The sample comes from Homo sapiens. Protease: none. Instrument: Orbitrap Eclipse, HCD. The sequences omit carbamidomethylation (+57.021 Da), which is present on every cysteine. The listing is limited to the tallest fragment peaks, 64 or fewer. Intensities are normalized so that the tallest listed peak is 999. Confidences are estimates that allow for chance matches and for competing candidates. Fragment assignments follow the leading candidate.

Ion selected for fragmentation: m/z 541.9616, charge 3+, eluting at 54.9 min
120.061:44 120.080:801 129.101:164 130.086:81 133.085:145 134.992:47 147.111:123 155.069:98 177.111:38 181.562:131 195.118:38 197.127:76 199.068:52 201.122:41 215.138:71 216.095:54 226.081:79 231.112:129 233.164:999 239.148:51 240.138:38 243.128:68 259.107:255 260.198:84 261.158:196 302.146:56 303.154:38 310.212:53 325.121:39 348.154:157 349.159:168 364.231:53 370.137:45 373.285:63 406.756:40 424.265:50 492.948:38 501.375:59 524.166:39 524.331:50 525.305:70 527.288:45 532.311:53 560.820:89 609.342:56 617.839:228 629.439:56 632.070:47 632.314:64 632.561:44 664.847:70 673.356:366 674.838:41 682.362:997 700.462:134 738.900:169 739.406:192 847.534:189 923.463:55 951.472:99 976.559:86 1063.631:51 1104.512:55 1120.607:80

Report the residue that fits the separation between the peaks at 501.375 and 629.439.
The observed gap, 128.064, agrees with the residue mass of glutamine (Q), 128.059.

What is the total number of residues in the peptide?
A total of 14 residues.

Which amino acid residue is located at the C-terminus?
It is lysine (K).

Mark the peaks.
120.080 -> imm F, 129.101 -> y1-18, 130.086 -> y1-17, 147.111 -> y1, 233.164 -> a2, 260.198 -> y2, 261.158 -> b2, 348.154 -> internal EFA, 373.285 -> y3, 501.375 -> y4, 532.311 -> y9^2+, 560.820 -> y10^2+, 609.342 -> y11-17^2+, 617.839 -> y11^2+, 629.439 -> y5, 673.356 -> y12-18^2+, 682.362 -> y12^2+, 700.462 -> y6, 738.900 -> y13^2+, 739.406 -> y13^2+ isotope, 847.534 -> y7, 1063.631 -> y9

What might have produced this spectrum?
#1 FIENGSEFAQKLLK, 99%

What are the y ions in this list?
y1, y2, y3, y4, y5, y6, y7, y9, y10, y11, y12 and y13.

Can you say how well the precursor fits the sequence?
The calculated m/z comes out at 541.9629, for an error of -2.4 ppm.

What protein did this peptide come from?
Extracellular glycoprotein lacritin (LACRT, Q9GZZ8), residues 116 to 129.